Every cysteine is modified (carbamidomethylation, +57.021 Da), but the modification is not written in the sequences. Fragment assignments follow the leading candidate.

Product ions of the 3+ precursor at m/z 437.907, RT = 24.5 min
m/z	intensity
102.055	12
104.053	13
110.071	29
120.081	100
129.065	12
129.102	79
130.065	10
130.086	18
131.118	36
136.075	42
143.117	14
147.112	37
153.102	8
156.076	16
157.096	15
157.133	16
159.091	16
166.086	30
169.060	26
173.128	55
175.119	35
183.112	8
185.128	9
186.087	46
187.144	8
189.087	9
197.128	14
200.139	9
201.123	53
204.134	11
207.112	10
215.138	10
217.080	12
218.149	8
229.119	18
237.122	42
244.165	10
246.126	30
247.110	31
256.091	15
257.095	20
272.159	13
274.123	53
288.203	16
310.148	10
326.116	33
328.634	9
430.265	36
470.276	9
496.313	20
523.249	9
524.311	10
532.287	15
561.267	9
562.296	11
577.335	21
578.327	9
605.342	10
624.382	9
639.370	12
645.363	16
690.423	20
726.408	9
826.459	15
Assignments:
ion	m/z
a2	129.10
y2-NH3	201.12
y1	147.11
H immonium	110.07
y1-NH3	130.09
b2	157.10
y8	826.46
M immonium	104.05
y3-NH3	272.16
E immonium	102.06
y5^2	244.17
y6	624.38
y2-H2O	200.14
y9^2	470.28
y2	218.15
Best candidate: VGSELAMHVVAAK
Match confidence: 99%
PTMs: none
Calculated mass: 1310.7017 Da
Intensity explained: 24%
Backbone bonds with an ion: 7 of 12
Protein's organism: Arabidopsis thaliana

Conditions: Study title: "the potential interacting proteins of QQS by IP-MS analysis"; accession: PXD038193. The sample derives from Arabidopsis thaliana. The sample was digested using trypsin. The fragmentation method was HCD, and the measurements were made on LTQ.